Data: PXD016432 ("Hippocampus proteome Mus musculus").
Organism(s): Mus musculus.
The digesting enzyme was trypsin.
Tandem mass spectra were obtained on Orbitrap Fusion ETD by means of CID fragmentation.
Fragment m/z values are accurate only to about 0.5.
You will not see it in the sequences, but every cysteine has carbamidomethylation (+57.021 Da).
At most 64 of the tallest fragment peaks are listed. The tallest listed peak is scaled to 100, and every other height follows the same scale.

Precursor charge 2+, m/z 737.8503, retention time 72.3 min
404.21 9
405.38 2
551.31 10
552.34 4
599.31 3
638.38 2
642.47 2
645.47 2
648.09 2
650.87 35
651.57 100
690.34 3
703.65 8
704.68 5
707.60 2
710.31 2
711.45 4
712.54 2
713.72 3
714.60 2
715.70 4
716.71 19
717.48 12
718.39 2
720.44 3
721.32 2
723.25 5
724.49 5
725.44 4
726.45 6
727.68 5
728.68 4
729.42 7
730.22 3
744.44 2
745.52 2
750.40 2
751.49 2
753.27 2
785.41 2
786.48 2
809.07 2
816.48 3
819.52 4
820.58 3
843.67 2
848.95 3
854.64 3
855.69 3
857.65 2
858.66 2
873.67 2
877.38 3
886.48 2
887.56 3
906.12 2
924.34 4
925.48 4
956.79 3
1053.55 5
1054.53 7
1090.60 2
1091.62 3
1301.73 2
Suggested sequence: [Carbamyl]-MPLGFTFSFPCK
Est. probability: 85%
Modified residues: carbamylation on the N-terminus
Theoretical neutral mass: 1473.6785 Da
Error: +5.1 ppm
Matched intensity: 24%
Cleavages seen: 7 of 11
Organism: Mus musculus
Observed mass: 1473.686 Da
Residues whose order the peaks leave open: P2-L3, G4-F5, P10-K12
Explained peaks: 650.87 [y11(2+)], 551.31 [y4], 404.21 [y3], 1053.55 [b9-H2O], 924.34 [b8], 819.52 [b7-H2O], 552.34 [y4 M+1], 690.34 [b6], 820.58 [b7-H2O M+1], 785.41 [y6], 886.48 [y7], 638.38 [y5], 1090.60 [y9], 405.38 [y3 M+1]